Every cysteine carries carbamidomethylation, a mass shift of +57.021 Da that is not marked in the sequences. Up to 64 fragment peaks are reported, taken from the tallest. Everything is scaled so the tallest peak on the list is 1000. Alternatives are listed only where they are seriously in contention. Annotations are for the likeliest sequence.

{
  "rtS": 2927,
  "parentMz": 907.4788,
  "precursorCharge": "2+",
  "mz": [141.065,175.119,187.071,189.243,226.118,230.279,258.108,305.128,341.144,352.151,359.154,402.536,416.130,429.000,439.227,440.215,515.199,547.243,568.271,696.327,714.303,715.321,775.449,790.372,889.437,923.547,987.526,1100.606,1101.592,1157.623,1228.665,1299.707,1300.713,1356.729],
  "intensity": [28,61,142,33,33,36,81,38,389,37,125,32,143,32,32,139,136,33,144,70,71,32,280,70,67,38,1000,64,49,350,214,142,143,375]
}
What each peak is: 175.119 y1, 775.449 y7, 987.526 y9, 1100.606 y10, 1157.623 y11, 1228.665 y12, 1299.707 y13, 1356.729 y14, 187.071 b2, 258.108 b3, 359.154 b4, 341.144 b4-H2O, 440.215 b5-H2O, 568.271 b7-H2O, 696.327 b9-H2O, 1300.713 y13 isotope
Shortlist:
1. DAATVGAAGIPDGSMILVR [confident]
Modifications: none; Formula: C77H132N22O26S; Calculated monoisotopic mass: 1812.9404 Da; Intensity explained: 80%; Bond coverage: 11 of 18; Species: Toxoplasma gondii; Observed mass: 1812.943 Da; Residues the ladder does not order: D1-A2, P11-D12, G13-V18

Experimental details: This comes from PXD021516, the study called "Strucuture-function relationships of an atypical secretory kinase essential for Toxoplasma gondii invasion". Sample origin: Toxoplasma gondii GT1. Toxoplasma gondii tachyzoites with the rhoptry kinase RON13 knocked down were compared with parental parasites. RON4 was immunoprecipitated and analysed by mass spectrometry to study the RON complex. The study aims to show how RON13 affects phosphorylation and invasion. Cleavage enzyme: trypsin. Acquisition was done on Q Exactive Plus.